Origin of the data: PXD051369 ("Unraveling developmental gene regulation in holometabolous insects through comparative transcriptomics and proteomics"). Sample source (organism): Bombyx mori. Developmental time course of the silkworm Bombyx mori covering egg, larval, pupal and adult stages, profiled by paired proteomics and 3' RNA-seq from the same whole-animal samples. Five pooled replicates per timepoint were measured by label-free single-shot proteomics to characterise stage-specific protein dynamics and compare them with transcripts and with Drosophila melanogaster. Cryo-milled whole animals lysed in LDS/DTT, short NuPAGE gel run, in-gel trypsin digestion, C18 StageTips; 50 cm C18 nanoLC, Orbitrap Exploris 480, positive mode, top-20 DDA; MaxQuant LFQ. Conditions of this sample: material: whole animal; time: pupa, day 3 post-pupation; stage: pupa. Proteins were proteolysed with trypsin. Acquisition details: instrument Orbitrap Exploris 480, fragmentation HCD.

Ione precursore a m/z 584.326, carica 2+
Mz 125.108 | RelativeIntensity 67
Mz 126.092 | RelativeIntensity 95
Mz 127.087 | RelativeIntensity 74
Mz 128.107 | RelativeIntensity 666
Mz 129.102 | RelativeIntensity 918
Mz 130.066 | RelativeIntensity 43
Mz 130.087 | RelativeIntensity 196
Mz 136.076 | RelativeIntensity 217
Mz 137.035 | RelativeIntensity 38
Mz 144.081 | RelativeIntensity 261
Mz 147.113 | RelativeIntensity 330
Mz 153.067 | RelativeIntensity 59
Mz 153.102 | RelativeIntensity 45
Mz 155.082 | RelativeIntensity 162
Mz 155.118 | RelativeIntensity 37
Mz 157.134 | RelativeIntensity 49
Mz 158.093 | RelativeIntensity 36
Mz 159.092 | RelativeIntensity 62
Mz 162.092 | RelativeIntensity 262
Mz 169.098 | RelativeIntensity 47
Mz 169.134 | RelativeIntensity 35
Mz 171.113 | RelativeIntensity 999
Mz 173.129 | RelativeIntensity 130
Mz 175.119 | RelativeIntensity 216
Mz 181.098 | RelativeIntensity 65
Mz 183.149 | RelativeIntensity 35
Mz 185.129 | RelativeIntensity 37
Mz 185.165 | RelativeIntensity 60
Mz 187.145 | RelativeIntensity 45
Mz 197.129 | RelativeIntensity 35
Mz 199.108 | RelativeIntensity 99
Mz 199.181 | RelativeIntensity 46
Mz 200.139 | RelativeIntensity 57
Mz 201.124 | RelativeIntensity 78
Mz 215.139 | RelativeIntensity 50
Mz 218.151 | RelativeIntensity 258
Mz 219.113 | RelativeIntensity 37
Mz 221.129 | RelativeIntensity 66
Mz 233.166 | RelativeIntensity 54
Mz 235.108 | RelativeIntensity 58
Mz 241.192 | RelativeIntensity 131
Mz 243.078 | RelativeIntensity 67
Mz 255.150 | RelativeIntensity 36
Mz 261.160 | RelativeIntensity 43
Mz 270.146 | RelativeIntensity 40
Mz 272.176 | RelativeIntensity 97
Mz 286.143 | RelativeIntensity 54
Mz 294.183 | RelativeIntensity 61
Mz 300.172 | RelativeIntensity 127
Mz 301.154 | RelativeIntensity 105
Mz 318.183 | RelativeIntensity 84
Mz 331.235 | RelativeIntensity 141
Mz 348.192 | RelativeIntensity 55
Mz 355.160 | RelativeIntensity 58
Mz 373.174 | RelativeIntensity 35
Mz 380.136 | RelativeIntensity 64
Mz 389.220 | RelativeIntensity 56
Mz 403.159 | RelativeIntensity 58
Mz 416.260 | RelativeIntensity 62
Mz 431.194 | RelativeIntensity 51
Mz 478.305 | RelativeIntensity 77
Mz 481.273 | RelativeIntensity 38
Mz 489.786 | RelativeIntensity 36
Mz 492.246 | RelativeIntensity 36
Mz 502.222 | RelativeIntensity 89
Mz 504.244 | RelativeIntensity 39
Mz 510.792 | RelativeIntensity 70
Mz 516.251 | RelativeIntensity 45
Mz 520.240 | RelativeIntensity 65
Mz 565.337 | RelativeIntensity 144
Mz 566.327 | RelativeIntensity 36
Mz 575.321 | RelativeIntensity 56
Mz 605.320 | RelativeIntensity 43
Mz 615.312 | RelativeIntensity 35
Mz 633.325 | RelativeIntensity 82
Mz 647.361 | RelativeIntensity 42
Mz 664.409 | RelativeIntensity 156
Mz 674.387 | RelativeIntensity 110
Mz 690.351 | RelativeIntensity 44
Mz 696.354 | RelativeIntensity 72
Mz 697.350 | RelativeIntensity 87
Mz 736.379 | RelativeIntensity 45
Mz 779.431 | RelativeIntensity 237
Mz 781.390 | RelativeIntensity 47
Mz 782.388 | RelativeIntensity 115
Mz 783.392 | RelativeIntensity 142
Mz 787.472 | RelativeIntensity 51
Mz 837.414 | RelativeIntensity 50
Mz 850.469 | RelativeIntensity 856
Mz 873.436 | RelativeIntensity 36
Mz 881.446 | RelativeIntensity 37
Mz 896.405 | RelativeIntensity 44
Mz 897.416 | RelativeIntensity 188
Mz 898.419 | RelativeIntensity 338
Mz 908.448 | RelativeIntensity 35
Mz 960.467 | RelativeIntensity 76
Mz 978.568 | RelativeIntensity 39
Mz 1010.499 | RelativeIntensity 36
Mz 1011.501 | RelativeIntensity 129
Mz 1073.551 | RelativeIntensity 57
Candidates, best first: {"(ac)-FKADVSFLAK": "90%"}
Bond coverage: 9 of 9
Neutral mass: 1166.637 Da
Residues whose order the peaks leave open: none
Fragment annotation: 147.113 -> y1, 218.151 -> y2, 331.235 -> y3, 478.305 -> y4, 565.337 -> y5, 664.409 -> y6, 779.431 -> y7, 850.469 -> y8, 978.568 -> y9, 489.786 -> y9²⁺, 318.183 -> b2, 389.220 -> b3, 504.244 -> b4, 690.351 -> b6, 837.414 -> b7, 129.102 -> y1-H2O, 130.087 -> y1-NH3, 200.139 -> y2-H2O, 201.124 -> y2-NH3, 481.273 -> y9-NH3²⁺, 300.172 -> b2-H2O, 301.154 -> b2-NH3, 162.092 -> a1, 575.321 -> p-H2O²⁺, 286.143 -> ADV internal, 348.192 -> SFL internal, 373.174 -> ADVS internal